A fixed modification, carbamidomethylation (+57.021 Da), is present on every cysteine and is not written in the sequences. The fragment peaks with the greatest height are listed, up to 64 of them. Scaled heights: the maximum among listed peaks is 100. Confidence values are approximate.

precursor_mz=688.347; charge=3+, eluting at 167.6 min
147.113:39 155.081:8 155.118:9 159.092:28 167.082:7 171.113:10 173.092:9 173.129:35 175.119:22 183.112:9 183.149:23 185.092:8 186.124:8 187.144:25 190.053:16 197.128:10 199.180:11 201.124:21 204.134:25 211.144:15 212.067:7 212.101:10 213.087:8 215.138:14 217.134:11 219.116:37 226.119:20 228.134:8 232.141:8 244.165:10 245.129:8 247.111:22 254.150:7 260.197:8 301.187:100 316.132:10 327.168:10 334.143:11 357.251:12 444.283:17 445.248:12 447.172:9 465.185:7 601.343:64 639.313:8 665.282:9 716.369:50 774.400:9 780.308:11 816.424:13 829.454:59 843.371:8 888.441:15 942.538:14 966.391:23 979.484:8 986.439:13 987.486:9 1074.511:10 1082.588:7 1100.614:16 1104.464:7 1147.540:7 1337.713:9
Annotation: 175.119: y1, 232.141: y2, 445.248: y4, 601.343: y6, 716.369: y7, 829.454: y8, 942.538: y9, 1100.614: y11, 247.111: b2, 334.143: b3, 465.185: b4, 1082.588: y11-H2O, 183.112: b2-CH4SO, 316.132: b3-H2O, 447.172: b4-H2O, 1104.464: b11-NH3, 219.116: a2, 327.168: int. PQT
Ranking: {"M[Oxidation]VSMPQTTAGTILDGVNVGR": "99%"}
Theoretical neutral mass: 2062.0187 Da
Share of listed intensity explained: 35%
Bonds covered: 11 of 19
Organism: Homo sapiens
Observed mass: 2062.019 Da
Residues whose order the peaks leave open: M1-V2, P5-A9, G10-T11, G15-V16, N17-V18

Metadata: The material is from Homo sapiens. Conditions of this sample: material: cell line; strain: JHOS4. Digestion enzyme: trypsin. Fragmentation used: HCD.